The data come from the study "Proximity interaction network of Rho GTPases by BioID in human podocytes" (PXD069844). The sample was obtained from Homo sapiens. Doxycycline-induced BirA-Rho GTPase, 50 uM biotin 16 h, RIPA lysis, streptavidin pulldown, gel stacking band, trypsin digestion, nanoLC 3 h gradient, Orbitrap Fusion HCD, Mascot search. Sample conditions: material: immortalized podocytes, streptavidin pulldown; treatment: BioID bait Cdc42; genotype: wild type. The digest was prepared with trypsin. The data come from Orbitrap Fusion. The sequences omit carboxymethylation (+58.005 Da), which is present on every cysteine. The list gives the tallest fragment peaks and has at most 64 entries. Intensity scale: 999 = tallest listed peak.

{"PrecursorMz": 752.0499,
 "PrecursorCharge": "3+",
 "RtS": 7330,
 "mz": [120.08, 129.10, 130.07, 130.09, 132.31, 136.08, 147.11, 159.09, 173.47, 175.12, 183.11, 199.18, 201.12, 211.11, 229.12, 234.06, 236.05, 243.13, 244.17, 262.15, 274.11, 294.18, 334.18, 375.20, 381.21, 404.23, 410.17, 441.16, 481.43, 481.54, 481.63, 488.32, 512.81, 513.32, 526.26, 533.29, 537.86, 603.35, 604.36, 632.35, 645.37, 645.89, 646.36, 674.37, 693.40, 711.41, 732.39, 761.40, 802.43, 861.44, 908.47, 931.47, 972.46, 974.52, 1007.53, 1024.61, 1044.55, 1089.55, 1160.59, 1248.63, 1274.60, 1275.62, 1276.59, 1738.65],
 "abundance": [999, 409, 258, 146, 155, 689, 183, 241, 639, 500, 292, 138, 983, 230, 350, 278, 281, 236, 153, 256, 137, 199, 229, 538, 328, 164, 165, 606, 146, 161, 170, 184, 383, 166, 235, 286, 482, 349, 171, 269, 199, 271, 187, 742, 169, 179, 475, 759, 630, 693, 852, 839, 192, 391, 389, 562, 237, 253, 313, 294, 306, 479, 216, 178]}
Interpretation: HGPIQVEFVSADLEEDIISR
Match confidence: secure
Other possibilities: none close
Modifications: none; Calculated mass: 2253.1277 Da
Fragment annotation: immonium F at 120.08, y(1) at 175.12, y(2) at 262.15, internal-FVS at 334.18, b(7) 2+ at 381.21, y(4) at 488.32, b(5) at 533.29, y(5) at 603.35, a(6) at 604.36, b(6) at 632.35, y(6) at 732.39, b(7) at 761.40, y(7) at 861.44, b(8) at 908.47, y(8) at 974.52, b(9) at 1007.53, y(9) at 1089.55, y(10) at 1160.59